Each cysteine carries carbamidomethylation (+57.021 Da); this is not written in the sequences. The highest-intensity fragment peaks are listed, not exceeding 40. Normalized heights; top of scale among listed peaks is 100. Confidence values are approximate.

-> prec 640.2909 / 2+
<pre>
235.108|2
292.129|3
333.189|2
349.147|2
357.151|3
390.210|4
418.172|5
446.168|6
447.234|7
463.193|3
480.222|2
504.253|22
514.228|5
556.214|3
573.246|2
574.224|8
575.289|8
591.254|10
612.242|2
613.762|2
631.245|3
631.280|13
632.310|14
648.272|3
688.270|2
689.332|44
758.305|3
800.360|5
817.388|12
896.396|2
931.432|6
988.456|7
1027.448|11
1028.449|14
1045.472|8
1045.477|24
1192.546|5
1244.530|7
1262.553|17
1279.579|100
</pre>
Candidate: SFGGNQGGAGGGASR
Estimated confidence: 99%
Alternative assignments: none in contention
PTMs: none; Formula: C50H78N20O20; Calculated mass: 1278.5701 Da; Bonds covered: 12 of 14; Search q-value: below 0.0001; Neutral mass: 1278.567 Da
Interpreted peaks: {"235.108": "b2", "292.129": "b3", "333.189": "y3", "349.147": "b4", "357.151": "internal-GGNQ", "390.210": "y4", "446.168": "b5-NH3", "447.234": "y5", "463.193": "b5", "504.253": "y6", "573.246": "b6-H2O", "574.224": "b6-NH3", "575.289": "y7", "591.254": "b6", "631.245": "b7-NH3", "632.310": "y8", "648.272": "b7", "688.270": "b8-NH3", "689.332": "y9", "800.360": "y10-NH3", "817.388": "y10", "931.432": "y11", "988.456": "y12", "1028.449": "y13-NH3", "1045.477": "y13", "1192.546": "y14", "1279.579": "precursor"}

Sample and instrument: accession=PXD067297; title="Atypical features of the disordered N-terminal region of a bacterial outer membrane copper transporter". Source organism: Caulobacter vibrioides NA1000. Periplasmic/OM extraction with Zwittergent, FASP digestion with trypsin or trypsin/Glu-C, nanoElute C18 column, timsTOF Pro PASEF, Mascot search. Sample details: strain: NA1000; medium: PYE. The digestion used trypsin. The mass spectrometer was timsTOF Pro.